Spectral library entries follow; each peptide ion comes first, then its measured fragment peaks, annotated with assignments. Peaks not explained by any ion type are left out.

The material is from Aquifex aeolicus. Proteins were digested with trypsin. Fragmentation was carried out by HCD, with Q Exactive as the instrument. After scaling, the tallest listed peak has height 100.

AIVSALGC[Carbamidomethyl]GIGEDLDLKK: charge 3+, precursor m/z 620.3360
mz 157.133 intensity 100.0 [a2]
mz 159.076 intensity 7.6 [internal SA]
mz 169.097 intensity 6.2 [internal VS-H2O]
mz 185.128 intensity 53.6 [b2]
mz 187.107 intensity 8.7 [internal VS]
mz 201.123 intensity 8.6 [internal DL-CO]
mz 229.118 intensity 10.0 [internal DL]
mz 240.133 intensity 21.2 [internal VSA-H2O]
mz 258.144 intensity 14.2 [internal VSA]
mz 272.160 intensity 7.8 [internal SAL]
mz 275.208 intensity 9.0 [y2]
mz 284.198 intensity 8.1 [b3]
mz 329.181 intensity 4.9 [internal SALG]
mz 343.234 intensity 6.8 [a4]
mz 371.231 intensity 4.8 [b4]
mz 388.292 intensity 11.8 [y3]
mz 503.317 intensity 5.4 [y4]
mz 616.404 intensity 5.7 [y5]
mz 624.315 intensity 9.9 [y11 2+]
mz 652.829 intensity 14.4 [y12 2+]
mz 709.371 intensity 20.4 [y13 2+]
mz 731.426 intensity 11.0 [y6]
mz 744.885 intensity 7.3 [y14 2+]
mz 745.392 intensity 12.1 [y14 2+ isotope]
mz 779.398 intensity 8.9 [y15-H2O 2+]
mz 788.403 intensity 34.2 [y15 2+]
mz 837.942 intensity 20.8 [y16 2+]
mz 860.478 intensity 9.1 [y7]
mz 917.493 intensity 50.0 [y8]
mz 1030.565 intensity 12.2 [y9]
mz 1087.598 intensity 31.0 [y10]
mz 1247.634 intensity 11.3 [y11]
mz 1304.655 intensity 32.1 [y12]
Confidence: firm, 99%

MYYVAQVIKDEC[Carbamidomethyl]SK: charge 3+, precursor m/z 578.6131
mz 234.144 intensity 5.7 [y2]
mz 267.116 intensity 100.0 [a2]
mz 295.111 intensity 17.2 [b2]
mz 299.172 intensity 11.8 [internal VAQ]
mz 334.175 intensity 4.7 [internal YVA]
mz 394.176 intensity 6.9 [y3]
mz 426.204 intensity 5.1 [internal YYV]
mz 523.220 intensity 9.3 [y4]
mz 544.773 intensity 6.7 [y9-H2O 2+]
mz 545.271 intensity 7.7 [y9-NH3 2+]
mz 553.782 intensity 5.1 [y9 2+]
mz 589.298 intensity 29.8 [y10 2+]
mz 638.242 intensity 15.0 [y5]
mz 638.834 intensity 22.5 [y11 2+]
mz 720.363 intensity 37.2 [y12 2+]
mz 766.338 intensity 24.4 [y6]
mz 801.896 intensity 16.2 [y13 2+]
mz 879.423 intensity 32.6 [y7]
mz 978.492 intensity 24.5 [y8]
mz 1089.530 intensity 5.9 [y9-NH3]
mz 1106.556 intensity 8.1 [y9]
mz 1177.590 intensity 25.3 [y10]
Confidence: firm, 99%

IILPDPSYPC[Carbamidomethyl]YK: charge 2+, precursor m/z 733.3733
mz 183.149 intensity 3.0 [internal LP-CO]
mz 185.092 intensity 12.9 [internal PS]
mz 199.181 intensity 72.6 [a2]
mz 211.143 intensity 2.4 [internal LP]
mz 213.087 intensity 26.9 [internal PD]
mz 227.175 intensity 99.3 [b2]
mz 258.090 intensity 4.3 [internal PC[Carbamidomethyl]]
mz 310.176 intensity 3.1 [y2]
mz 326.171 intensity 8.3 [internal LPD]
mz 340.260 intensity 7.1 [b3]
mz 421.154 intensity 2.7 [internal YPC[Carbamidomethyl]]
mz 457.707 intensity 30.9 [y7 2+]
mz 470.206 intensity 2.5 [y3]
mz 506.219 intensity 1.4 [y8-H2O 2+]
mz 515.223 intensity 3.8 [y8 2+]
mz 560.234 intensity 4.4 [internal PDPSY]
mz 563.747 intensity 19.4 [y9 2+]
mz 567.260 intensity 57.3 [y4]
mz 620.289 intensity 15.6 [y10 2+]
mz 730.322 intensity 9.0 [y5]
mz 768.299 intensity 1.8 [internal PSYPC[Carbamidomethyl]Y]
mz 817.356 intensity 8.4 [y6]
mz 914.407 intensity 100.0 [y7]
mz 1029.429 intensity 13.0 [y8]
mz 1108.485 intensity 2.1 [y9-H2O]
mz 1126.488 intensity 69.4 [y9]
mz 1239.571 intensity 11.7 [y10]
Confidence: firm, 99%